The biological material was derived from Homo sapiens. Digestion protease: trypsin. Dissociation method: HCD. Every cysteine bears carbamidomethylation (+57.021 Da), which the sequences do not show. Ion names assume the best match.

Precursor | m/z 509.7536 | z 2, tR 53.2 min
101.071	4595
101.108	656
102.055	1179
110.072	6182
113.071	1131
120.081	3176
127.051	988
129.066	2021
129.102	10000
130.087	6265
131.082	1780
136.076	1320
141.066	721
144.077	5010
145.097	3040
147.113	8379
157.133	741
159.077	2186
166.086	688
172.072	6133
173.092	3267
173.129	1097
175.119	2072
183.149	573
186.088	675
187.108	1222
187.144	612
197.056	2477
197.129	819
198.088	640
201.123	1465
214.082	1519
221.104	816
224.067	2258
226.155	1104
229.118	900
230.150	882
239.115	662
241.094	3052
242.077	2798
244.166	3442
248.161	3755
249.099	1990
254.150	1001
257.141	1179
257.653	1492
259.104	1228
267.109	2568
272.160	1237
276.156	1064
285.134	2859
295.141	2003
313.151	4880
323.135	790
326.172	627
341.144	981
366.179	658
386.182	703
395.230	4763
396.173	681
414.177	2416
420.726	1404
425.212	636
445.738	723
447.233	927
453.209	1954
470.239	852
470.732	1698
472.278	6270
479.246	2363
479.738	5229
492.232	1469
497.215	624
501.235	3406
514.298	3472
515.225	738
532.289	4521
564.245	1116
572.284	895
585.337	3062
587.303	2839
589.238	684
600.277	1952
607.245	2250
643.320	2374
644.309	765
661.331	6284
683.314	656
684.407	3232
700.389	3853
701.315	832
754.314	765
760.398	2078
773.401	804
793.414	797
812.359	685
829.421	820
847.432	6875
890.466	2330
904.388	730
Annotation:
| m/z | ion |
|---|---|
| 147.113 | y1 |
| 248.161 | y2 |
| 395.230 | y3 |
| 532.289 | y4 |
| 661.331 | y5 |
| 760.398 | y6 |
| 847.432 | y7 |
| 172.072 | b1 |
| 259.104 | b2 |
| 129.102 | y1-H2O |
| 130.087 | y1-NH3 |
| 230.150 | y2-H2O |
| 643.320 | y5-H2O |
| 644.309 | y5-NH3 |
| 829.421 | y7-H2O |
| 241.094 | b2-H2O |
| 242.077 | b2-NH3 |
| 341.144 | b3-NH3 |
| 607.245 | b5-NH3 |
| 754.314 | b6-NH3 |
| 144.077 | a1 |
| 501.235 | p-NH3++ |
| 366.179 | int(VEH) |
| 386.182 | int(HFT) |
| 414.177 | int(EHF) |
| 453.209 | int(SVEH) |
| 515.225 | int(EHFT) |
| 101.071 | imm(Q) |
| 101.108 | imm(K) |
| 102.055 | imm(E) |
| 110.072 | imm(H) |
| 120.081 | imm(F) |
Possible peptides:
#1 (carb)-QSVEHFTK, probability 99%
Mods: carbamylation on the N-terminus | Formula: C44H67N13O15 | Theoretical neutral mass: 1017.4880 Da | Error: +4.6 ppm | Matched intensity: 48% | Protein's organism: Homo sapiens | Precursor neutral mass: 1017.493 Da | Order taken from the database: none